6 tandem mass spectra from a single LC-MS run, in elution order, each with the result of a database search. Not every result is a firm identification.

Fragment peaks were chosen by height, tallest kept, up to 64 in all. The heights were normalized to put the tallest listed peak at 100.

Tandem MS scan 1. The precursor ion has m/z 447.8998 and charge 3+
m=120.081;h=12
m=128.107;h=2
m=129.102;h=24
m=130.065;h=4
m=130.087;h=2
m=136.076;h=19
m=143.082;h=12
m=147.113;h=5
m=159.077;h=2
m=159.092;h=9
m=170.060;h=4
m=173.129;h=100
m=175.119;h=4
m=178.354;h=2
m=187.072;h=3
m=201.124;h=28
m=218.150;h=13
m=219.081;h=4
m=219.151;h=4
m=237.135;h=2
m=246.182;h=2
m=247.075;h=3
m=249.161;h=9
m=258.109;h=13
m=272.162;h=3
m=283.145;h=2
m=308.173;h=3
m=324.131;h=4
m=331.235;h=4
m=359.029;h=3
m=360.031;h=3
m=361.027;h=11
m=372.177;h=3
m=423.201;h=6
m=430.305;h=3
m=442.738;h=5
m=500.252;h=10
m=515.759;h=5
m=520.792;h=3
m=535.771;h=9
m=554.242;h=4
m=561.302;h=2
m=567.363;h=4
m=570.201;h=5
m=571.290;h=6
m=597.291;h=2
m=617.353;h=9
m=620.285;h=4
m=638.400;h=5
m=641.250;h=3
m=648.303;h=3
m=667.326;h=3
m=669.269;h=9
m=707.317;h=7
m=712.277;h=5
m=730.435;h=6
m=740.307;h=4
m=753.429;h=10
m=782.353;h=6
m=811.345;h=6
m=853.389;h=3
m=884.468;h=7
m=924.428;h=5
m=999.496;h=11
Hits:
#1 SLAADMDAHVLKA (prob. 0.99)
Ion assignments:
m=120.081;h=12 unassigned
m=128.107;h=2 unassigned
m=129.102;h=24 unassigned
m=130.065;h=4 unassigned
m=130.087;h=2 unassigned
m=136.076;h=19 unassigned
m=143.082;h=12 int AA
m=147.113;h=5 unassigned
m=159.077;h=2 int AD-CO
m=159.092;h=9 unassigned
m=170.060;h=4 unassigned
m=173.129;h=100 a2
m=175.119;h=4 unassigned
m=178.354;h=2 unassigned
m=187.072;h=3 int AD
m=201.124;h=28 b2
m=218.150;h=13 y2
m=219.081;h=4 int DM-CO
m=219.151;h=4 unassigned
m=237.135;h=2 int HV
m=246.182;h=2 unassigned
m=247.075;h=3 int DM
m=249.161;h=9 unassigned
m=258.109;h=13 int AAD
m=272.162;h=3 b3
m=283.145;h=2 unassigned
m=308.173;h=3 int AHV
m=324.131;h=4 int DAH
m=331.235;h=4 y3
m=359.029;h=3 unassigned
m=360.031;h=3 unassigned
m=361.027;h=11 unassigned
m=372.177;h=3 unassigned
m=423.201;h=6 int DAHV
m=430.305;h=3 y4
m=442.738;h=5 y8++
m=500.252;h=10 y9++
m=515.759;h=5 unassigned
m=520.792;h=3 unassigned
m=535.771;h=9 y10++
m=554.242;h=4 unassigned
m=561.302;h=2 unassigned
m=567.363;h=4 y5
m=570.201;h=5 unassigned
m=571.290;h=6 y11++
m=597.291;h=2 unassigned
m=617.353;h=9 unassigned
m=620.285;h=4 unassigned
m=638.400;h=5 y6
m=641.250;h=3 unassigned
m=648.303;h=3 unassigned
m=667.326;h=3 unassigned
m=669.269;h=9 unassigned
m=707.317;h=7 unassigned
m=712.277;h=5 unassigned
m=730.435;h=6 unassigned
m=740.307;h=4 unassigned
m=753.429;h=10 y7
m=782.353;h=6 unassigned
m=811.345;h=6 unassigned
m=853.389;h=3 unassigned
m=884.468;h=7 y8
m=924.428;h=5 unassigned
m=999.496;h=11 y9

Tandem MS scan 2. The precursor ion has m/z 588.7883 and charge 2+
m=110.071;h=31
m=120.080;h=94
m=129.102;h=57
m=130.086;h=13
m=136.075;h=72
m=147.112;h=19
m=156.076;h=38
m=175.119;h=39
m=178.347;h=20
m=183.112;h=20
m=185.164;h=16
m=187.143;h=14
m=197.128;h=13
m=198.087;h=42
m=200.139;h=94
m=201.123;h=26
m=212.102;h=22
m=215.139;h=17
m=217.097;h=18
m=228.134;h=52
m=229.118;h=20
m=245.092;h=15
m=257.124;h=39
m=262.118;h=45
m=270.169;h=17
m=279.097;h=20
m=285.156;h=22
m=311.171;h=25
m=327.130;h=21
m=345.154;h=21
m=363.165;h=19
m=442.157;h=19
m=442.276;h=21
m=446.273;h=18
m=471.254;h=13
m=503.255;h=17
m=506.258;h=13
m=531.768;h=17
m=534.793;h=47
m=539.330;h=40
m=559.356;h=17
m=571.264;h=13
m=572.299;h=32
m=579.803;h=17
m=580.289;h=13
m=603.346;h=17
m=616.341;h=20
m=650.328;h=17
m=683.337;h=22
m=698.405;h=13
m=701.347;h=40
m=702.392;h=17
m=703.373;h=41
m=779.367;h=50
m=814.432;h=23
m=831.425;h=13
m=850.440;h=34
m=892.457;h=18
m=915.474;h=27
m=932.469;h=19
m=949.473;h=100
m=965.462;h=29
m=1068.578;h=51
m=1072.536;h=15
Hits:
#1 NPDFSLNVDR (prob. 0.99)
Ion assignments:
m=110.071;h=31 unassigned
m=120.080;h=94 immonium F
m=129.102;h=57 unassigned
m=130.086;h=13 unassigned
m=136.075;h=72 unassigned
m=147.112;h=19 unassigned
m=156.076;h=38 unassigned
m=175.119;h=39 y1
m=178.347;h=20 unassigned
m=183.112;h=20 unassigned
m=185.164;h=16 unassigned
m=187.143;h=14 unassigned
m=197.128;h=13 unassigned
m=198.087;h=42 unassigned
m=200.139;h=94 unassigned
m=201.123;h=26 unassigned
m=212.102;h=22 b2
m=215.139;h=17 unassigned
m=217.097;h=18 unassigned
m=228.134;h=52 unassigned
m=229.118;h=20 unassigned
m=245.092;h=15 unassigned
m=257.124;h=39 unassigned
m=262.118;h=45 unassigned
m=270.169;h=17 unassigned
m=279.097;h=20 unassigned
m=285.156;h=22 unassigned
m=311.171;h=25 unassigned
m=327.130;h=21 b3
m=345.154;h=21 unassigned
m=363.165;h=19 unassigned
m=442.157;h=19 unassigned
m=442.276;h=21 unassigned
m=446.273;h=18 unassigned
m=471.254;h=13 unassigned
m=503.255;h=17 y4
m=506.258;h=13 unassigned
m=531.768;h=17 y9++
m=534.793;h=47 unassigned
m=539.330;h=40 unassigned
m=559.356;h=17 unassigned
m=571.264;h=13 unassigned
m=572.299;h=32 unassigned
m=579.803;h=17 unassigned
m=580.289;h=13 unassigned
m=603.346;h=17 unassigned
m=616.341;h=20 y5
m=650.328;h=17 unassigned
m=683.337;h=22 unassigned
m=698.405;h=13 unassigned
m=701.347;h=40 unassigned
m=702.392;h=17 unassigned
m=703.373;h=41 y6
m=779.367;h=50 unassigned
m=814.432;h=23 unassigned
m=831.425;h=13 unassigned
m=850.440;h=34 y7
m=892.457;h=18 unassigned
m=915.474;h=27 unassigned
m=932.469;h=19 unassigned
m=949.473;h=100 unassigned
m=965.462;h=29 y8
m=1068.578;h=51 unassigned
m=1072.536;h=15 unassigned
Another precursor seems to contribute: NLGIEEQFAR (2+), giving b2 228.134, b3 285.156, y5 650.328, y6 779.367, y8 949.473

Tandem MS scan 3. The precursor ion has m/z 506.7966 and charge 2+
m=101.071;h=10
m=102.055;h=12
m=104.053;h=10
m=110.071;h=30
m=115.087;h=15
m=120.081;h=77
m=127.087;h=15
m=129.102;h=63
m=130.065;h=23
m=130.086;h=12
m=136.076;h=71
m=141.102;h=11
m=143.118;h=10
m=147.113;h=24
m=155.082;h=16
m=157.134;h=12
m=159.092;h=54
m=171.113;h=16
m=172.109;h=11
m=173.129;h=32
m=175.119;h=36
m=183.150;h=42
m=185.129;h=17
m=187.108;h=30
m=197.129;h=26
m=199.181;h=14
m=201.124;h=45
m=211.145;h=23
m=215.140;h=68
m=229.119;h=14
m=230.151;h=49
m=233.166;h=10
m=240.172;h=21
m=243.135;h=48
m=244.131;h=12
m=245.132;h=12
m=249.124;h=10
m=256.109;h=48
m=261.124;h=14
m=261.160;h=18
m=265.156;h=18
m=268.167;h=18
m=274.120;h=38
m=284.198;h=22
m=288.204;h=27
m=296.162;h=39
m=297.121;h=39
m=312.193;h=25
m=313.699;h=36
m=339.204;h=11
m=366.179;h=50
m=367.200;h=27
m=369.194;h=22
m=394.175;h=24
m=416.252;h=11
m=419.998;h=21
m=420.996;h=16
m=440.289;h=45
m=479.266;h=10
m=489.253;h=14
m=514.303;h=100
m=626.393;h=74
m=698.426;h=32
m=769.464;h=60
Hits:
#1 ELAALPELR via the M+1 peak (prob. 0.75)
#2 WSIPITKPA (prob. 0.20)
Ion assignments, taking the likeliest candidate:
m=101.071;h=10 unassigned
m=102.055;h=12 a1
m=104.053;h=10 unassigned
m=110.071;h=30 unassigned
m=115.087;h=15 unassigned
m=120.081;h=77 unassigned
m=127.087;h=15 unassigned
m=129.102;h=63 unassigned
m=130.065;h=23 unassigned
m=130.086;h=12 unassigned
m=136.076;h=71 unassigned
m=141.102;h=11 unassigned
m=143.118;h=10 unassigned
m=147.113;h=24 unassigned
m=155.082;h=16 unassigned
m=157.134;h=12 unassigned
m=159.092;h=54 unassigned
m=171.113;h=16 unassigned
m=172.109;h=11 unassigned
m=173.129;h=32 unassigned
m=175.119;h=36 y1
m=183.150;h=42 unassigned
m=185.129;h=17 unassigned
m=187.108;h=30 unassigned
m=197.129;h=26 unassigned
m=199.181;h=14 unassigned
m=201.124;h=45 unassigned
m=211.145;h=23 unassigned
m=215.140;h=68 a2
m=229.119;h=14 unassigned
m=230.151;h=49 unassigned
m=233.166;h=10 unassigned
m=240.172;h=21 unassigned
m=243.135;h=48 b2
m=244.131;h=12 unassigned
m=245.132;h=12 unassigned
m=249.124;h=10 unassigned
m=256.109;h=48 unassigned
m=261.124;h=14 unassigned
m=261.160;h=18 unassigned
m=265.156;h=18 unassigned
m=268.167;h=18 unassigned
m=274.120;h=38 unassigned
m=284.198;h=22 unassigned
m=288.204;h=27 y2
m=296.162;h=39 b3-H2O
m=297.121;h=39 unassigned
m=312.193;h=25 unassigned
m=313.699;h=36 unassigned
m=339.204;h=11 unassigned
m=366.179;h=50 unassigned
m=367.200;h=27 b4-H2O
m=369.194;h=22 unassigned
m=394.175;h=24 unassigned
m=416.252;h=11 unassigned
m=419.998;h=21 unassigned
m=420.996;h=16 unassigned
m=440.289;h=45 unassigned
m=479.266;h=10 unassigned
m=489.253;h=14 unassigned
m=514.303;h=100 y4
m=626.393;h=74 unassigned
m=698.426;h=32 y6
m=769.464;h=60 y7

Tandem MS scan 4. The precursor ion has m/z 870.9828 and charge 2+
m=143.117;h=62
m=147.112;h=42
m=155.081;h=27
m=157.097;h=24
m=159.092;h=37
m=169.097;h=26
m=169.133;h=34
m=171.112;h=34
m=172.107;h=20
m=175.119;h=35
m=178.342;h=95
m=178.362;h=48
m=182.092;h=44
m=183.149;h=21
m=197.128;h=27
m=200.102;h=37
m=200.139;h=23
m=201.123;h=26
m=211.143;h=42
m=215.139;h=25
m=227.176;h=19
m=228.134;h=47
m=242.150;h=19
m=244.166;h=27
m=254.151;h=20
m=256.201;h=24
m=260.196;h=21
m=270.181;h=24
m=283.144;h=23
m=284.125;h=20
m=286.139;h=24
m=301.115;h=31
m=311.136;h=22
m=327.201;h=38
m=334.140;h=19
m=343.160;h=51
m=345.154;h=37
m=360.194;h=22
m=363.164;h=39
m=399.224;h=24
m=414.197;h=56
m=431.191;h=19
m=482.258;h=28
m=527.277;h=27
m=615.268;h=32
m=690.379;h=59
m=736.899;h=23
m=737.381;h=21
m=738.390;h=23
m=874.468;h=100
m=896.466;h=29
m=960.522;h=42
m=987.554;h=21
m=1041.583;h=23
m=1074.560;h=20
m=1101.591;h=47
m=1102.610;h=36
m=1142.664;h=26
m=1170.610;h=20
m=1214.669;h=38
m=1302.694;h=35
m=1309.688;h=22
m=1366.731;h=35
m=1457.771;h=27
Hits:
#1 LNDALLNLPSPFADIK (prob. 0.99)
Ion assignments:
m=143.117;h=62 unassigned
m=147.112;h=42 y1
m=155.081;h=27 unassigned
m=157.097;h=24 unassigned
m=159.092;h=37 unassigned
m=169.097;h=26 unassigned
m=169.133;h=34 unassigned
m=171.112;h=34 unassigned
m=172.107;h=20 unassigned
m=175.119;h=35 unassigned
m=178.342;h=95 unassigned
m=178.362;h=48 unassigned
m=182.092;h=44 unassigned
m=183.149;h=21 unassigned
m=197.128;h=27 unassigned
m=200.102;h=37 unassigned
m=200.139;h=23 a2
m=201.123;h=26 unassigned
m=211.143;h=42 unassigned
m=215.139;h=25 unassigned
m=227.176;h=19 unassigned
m=228.134;h=47 b2
m=242.150;h=19 unassigned
m=244.166;h=27 unassigned
m=254.151;h=20 unassigned
m=256.201;h=24 unassigned
m=260.196;h=21 y2
m=270.181;h=24 unassigned
m=283.144;h=23 unassigned
m=284.125;h=20 unassigned
m=286.139;h=24 unassigned
m=301.115;h=31 int NDA
m=311.136;h=22 unassigned
m=327.201;h=38 unassigned
m=334.140;h=19 int FAD
m=343.160;h=51 b3
m=345.154;h=37 unassigned
m=360.194;h=22 unassigned
m=363.164;h=39 unassigned
m=399.224;h=24 unassigned
m=414.197;h=56 b4
m=431.191;h=19 int PFAD
m=482.258;h=28 unassigned
m=527.277;h=27 b5
m=615.268;h=32 unassigned
m=690.379;h=59 y6
m=736.899;h=23 unassigned
m=737.381;h=21 b7-NH3
m=738.390;h=23 unassigned
m=874.468;h=100 y8
m=896.466;h=29 unassigned
m=960.522;h=42 unassigned
m=987.554;h=21 y9
m=1041.583;h=23 unassigned
m=1074.560;h=20 unassigned
m=1101.591;h=47 y10
m=1102.610;h=36 unassigned
m=1142.664;h=26 unassigned
m=1170.610;h=20 unassigned
m=1214.669;h=38 y11
m=1302.694;h=35 unassigned
m=1309.688;h=22 unassigned
m=1366.731;h=35 b13
m=1457.771;h=27 unassigned

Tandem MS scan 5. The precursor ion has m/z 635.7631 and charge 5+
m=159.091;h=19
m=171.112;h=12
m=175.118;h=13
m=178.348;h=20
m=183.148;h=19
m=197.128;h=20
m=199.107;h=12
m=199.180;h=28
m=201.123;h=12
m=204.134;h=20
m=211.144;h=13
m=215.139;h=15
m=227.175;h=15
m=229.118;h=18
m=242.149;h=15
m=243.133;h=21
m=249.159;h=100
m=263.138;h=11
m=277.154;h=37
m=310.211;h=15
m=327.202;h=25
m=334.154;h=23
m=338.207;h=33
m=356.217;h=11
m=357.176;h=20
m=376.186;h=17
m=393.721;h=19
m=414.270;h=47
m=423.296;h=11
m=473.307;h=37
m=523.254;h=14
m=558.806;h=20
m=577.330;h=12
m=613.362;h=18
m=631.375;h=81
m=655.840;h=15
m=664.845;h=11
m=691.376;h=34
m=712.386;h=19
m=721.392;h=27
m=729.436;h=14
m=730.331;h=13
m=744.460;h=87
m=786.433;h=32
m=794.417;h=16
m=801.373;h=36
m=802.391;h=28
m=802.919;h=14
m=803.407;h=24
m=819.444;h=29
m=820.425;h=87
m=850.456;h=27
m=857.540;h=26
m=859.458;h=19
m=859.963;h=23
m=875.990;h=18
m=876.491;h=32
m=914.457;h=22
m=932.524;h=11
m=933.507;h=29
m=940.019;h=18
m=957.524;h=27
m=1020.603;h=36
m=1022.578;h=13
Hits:
#1 YLASDKFTLVDLHTIPVIQYLLGTPTKK (prob. 0.90)
From protein: Glutathione S-transferase F7 (GSTF7, Q9SRY5)
Ion assignments:
m=159.091;h=19 unassigned
m=171.112;h=12 unassigned
m=175.118;h=13 unassigned
m=178.348;h=20 unassigned
m=183.148;h=19 unassigned
m=197.128;h=20 unassigned
m=199.107;h=12 unassigned
m=199.180;h=28 unassigned
m=201.123;h=12 unassigned
m=204.134;h=20 unassigned
m=211.144;h=13 unassigned
m=215.139;h=15 unassigned
m=227.175;h=15 unassigned
m=229.118;h=18 unassigned
m=242.149;h=15 unassigned
m=243.133;h=21 unassigned
m=249.159;h=100 a2
m=263.138;h=11 unassigned
m=277.154;h=37 b2
m=310.211;h=15 int IPV
m=327.202;h=25 int PTK
m=334.154;h=23 unassigned
m=338.207;h=33 unassigned
m=356.217;h=11 unassigned
m=357.176;h=20 int GTPT
m=376.186;h=17 unassigned
m=393.721;h=19 unassigned
m=414.270;h=47 unassigned
m=423.296;h=11 int IPVI
m=473.307;h=37 y4
m=523.254;h=14 unassigned
m=558.806;h=20 unassigned
m=577.330;h=12 unassigned
m=613.362;h=18 y6-H2O
m=631.375;h=81 y6
m=655.840;h=15 unassigned
m=664.845;h=11 unassigned
m=691.376;h=34 unassigned
m=712.386;h=19 unassigned
m=721.392;h=27 unassigned
m=729.436;h=14 y13++
m=730.331;h=13 unassigned
m=744.460;h=87 y7
m=786.433;h=32 unassigned
m=794.417;h=16 unassigned
m=801.373;h=36 unassigned
m=802.391;h=28 unassigned
m=802.919;h=14 b14++
m=803.407;h=24 unassigned
m=819.444;h=29 unassigned
m=820.425;h=87 unassigned
m=850.456;h=27 b15-H2O++
m=857.540;h=26 y8
m=859.458;h=19 b15++
m=859.963;h=23 b15++ isotope
m=875.990;h=18 unassigned
m=876.491;h=32 unassigned
m=914.457;h=22 unassigned
m=932.524;h=11 unassigned
m=933.507;h=29 unassigned
m=940.019;h=18 unassigned
m=957.524;h=27 b17++
m=1020.603;h=36 y9
m=1022.578;h=13 unassigned

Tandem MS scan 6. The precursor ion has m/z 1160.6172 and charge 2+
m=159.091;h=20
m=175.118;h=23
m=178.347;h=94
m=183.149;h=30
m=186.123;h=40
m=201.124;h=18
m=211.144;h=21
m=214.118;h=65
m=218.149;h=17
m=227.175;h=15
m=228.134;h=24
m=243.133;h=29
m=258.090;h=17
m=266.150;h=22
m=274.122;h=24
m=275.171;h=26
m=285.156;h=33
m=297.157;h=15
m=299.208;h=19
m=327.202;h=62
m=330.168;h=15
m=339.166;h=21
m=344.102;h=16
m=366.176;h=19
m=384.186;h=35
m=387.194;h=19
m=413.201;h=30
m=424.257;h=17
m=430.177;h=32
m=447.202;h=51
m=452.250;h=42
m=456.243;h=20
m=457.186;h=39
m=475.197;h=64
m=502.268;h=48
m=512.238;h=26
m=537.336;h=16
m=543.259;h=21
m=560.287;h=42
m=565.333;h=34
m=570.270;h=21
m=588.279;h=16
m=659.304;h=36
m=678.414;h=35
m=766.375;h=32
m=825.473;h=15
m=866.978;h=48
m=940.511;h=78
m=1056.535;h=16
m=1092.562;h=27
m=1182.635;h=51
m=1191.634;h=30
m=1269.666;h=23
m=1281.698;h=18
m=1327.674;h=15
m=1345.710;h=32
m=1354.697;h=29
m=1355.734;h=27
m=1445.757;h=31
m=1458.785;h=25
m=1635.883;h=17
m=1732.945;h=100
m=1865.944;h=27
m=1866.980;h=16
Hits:
#1 GGSC[Carbamidomethyl]LIPPASVLLFDIEYIGKA (prob. 0.85)
Ion assignments:
m=159.091;h=20 unassigned
m=175.118;h=23 unassigned
m=178.347;h=94 unassigned
m=183.149;h=30 unassigned
m=186.123;h=40 unassigned
m=201.124;h=18 y2-NH3
m=211.144;h=21 unassigned
m=214.118;h=65 unassigned
m=218.149;h=17 y2
m=227.175;h=15 unassigned
m=228.134;h=24 unassigned
m=243.133;h=29 unassigned
m=258.090;h=17 unassigned
m=266.150;h=22 int PPA
m=274.122;h=24 unassigned
m=275.171;h=26 y3
m=285.156;h=33 unassigned
m=297.157;h=15 unassigned
m=299.208;h=19 int IGK
m=327.202;h=62 unassigned
m=330.168;h=15 unassigned
m=339.166;h=21 unassigned
m=344.102;h=16 b4-H2O
m=366.176;h=19 unassigned
m=384.186;h=35 unassigned
m=387.194;h=19 unassigned
m=413.201;h=30 unassigned
m=424.257;h=17 unassigned
m=430.177;h=32 unassigned
m=447.202;h=51 a5
m=452.250;h=42 int PPASV
m=456.243;h=20 unassigned
m=457.186;h=39 b5-H2O
m=475.197;h=64 b5
m=502.268;h=48 unassigned
m=512.238;h=26 unassigned
m=537.336;h=16 unassigned
m=543.259;h=21 unassigned
m=560.287;h=42 a6
m=565.333;h=34 int PPASVL
m=570.270;h=21 b6-H2O
m=588.279;h=16 b6
m=659.304;h=36 unassigned
m=678.414;h=35 unassigned
m=766.375;h=32 unassigned
m=825.473;h=15 unassigned
m=866.978;h=48 y16++
m=940.511;h=78 unassigned
m=1056.535;h=16 unassigned
m=1092.562;h=27 unassigned
m=1182.635;h=51 unassigned
m=1191.634;h=30 unassigned
m=1269.666;h=23 unassigned
m=1281.698;h=18 y11
m=1327.674;h=15 unassigned
m=1345.710;h=32 unassigned
m=1354.697;h=29 unassigned
m=1355.734;h=27 unassigned
m=1445.757;h=31 unassigned
m=1458.785;h=25 unassigned
m=1635.883;h=17 y15
m=1732.945;h=100 y16
m=1865.944;h=27 unassigned
m=1866.980;h=16 unassigned

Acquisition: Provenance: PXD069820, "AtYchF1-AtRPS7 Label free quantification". Source organism: Arabidopsis thaliana. Sample details: material: whole seedlings; time: 11 days old. The peptides come from proteins digested with trypsin. Note that the data were acquired on Orbitrap Fusion Lumos with HCD fragmentation.